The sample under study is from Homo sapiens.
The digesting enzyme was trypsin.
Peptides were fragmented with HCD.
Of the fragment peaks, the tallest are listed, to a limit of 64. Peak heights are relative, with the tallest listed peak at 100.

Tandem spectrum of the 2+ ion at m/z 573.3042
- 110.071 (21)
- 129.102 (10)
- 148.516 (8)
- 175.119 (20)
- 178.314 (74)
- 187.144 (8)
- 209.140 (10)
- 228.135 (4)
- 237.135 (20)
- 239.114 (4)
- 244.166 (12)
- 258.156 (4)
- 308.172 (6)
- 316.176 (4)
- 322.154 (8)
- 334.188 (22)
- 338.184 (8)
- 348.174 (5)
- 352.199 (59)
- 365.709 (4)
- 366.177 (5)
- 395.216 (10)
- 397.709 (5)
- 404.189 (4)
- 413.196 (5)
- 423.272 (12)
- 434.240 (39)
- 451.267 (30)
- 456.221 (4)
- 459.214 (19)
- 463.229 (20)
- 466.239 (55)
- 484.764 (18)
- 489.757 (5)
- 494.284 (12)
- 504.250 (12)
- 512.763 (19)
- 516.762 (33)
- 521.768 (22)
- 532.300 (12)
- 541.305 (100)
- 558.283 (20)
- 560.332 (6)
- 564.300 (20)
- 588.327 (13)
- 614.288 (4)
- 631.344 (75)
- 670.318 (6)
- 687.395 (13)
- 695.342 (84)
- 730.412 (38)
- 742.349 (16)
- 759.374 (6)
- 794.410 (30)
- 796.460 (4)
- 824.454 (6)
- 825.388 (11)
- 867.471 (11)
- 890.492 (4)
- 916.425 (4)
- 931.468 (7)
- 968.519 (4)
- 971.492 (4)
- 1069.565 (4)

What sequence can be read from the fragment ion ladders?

The precursor is at m/z 573.3042, its charge is 2+, and its neutral mass is 1144.594 Da.

Here is the y series, read from the C-terminus and starting from water plus a proton (19.018):
y1 175.119: +156.101 = R
y2 322.154: +147.035 = M(+15.99)
y3 459.214: +137.060 = H
y4 558.283: +99.069 = V
y5 695.342: +137.059 = H
y6 794.410: +99.068 = V
y7 931.468: +137.058 = H
From the last y ion up to MH+: 214.13 = possibly L/I + T

With a proton (1.007) as the starting point, the b ladder from the N-terminus reads:
b 352.199: +351.192 = a gap that this step does not resolve
b 451.267: +99.068 = V
b 588.327: +137.060 = H
b 687.395: +99.068 = V
b 824.454: +137.059 = H
b 971.492: +147.038 = M(+15.99)
Last b -> MH+ - H2O (whole peptide): 156.10 = R

Combined: {214.13}HVHVHM[+15.9949]R. These steps give only the mass of each gap.

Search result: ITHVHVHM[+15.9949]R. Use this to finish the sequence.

The gap of 214.13 is IT, calculated 214.132.
Its calculated mass is 1144.592 Da, and the precursor gives 1144.594.

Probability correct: 99%
Peak annotations: 541.305: precursor-CH4SO^2; 695.342: y5; 631.344: y5-CH4SO; 352.199: b3; 466.239: y7^2; 434.240: y7-CH4SO^2; 730.412: y6-CH4SO; 516.762: y8^2; 451.267: b4; 794.410: y6; 334.188: b3-H2O; 110.071: Imm-H; 564.300: precursor-H2O^2; 558.283: y4; 175.119: y1; 237.135: internal-HV; 459.214: y3; 484.764: y8-CH4SO^2; 588.327: b5; 687.395: b6; 494.284: y4-CH4SO; 423.272: a4; 867.471: y7-CH4SO; 395.216: y3-CH4SO; 209.140: internal-HV-CO; 187.144: a2; 322.154: y2; 338.184: internal-THV; 931.468: y7; 824.454: b7; 560.332: a5; 348.174: y5^2; 397.709: y6^2; 971.492: b8; 239.114: internal-TH; 796.460: a7; 258.156: y2-CH4SO; 316.176: y5-CH4SO^2; 968.519: y8-CH4SO; 365.709: y6-CH4SO^2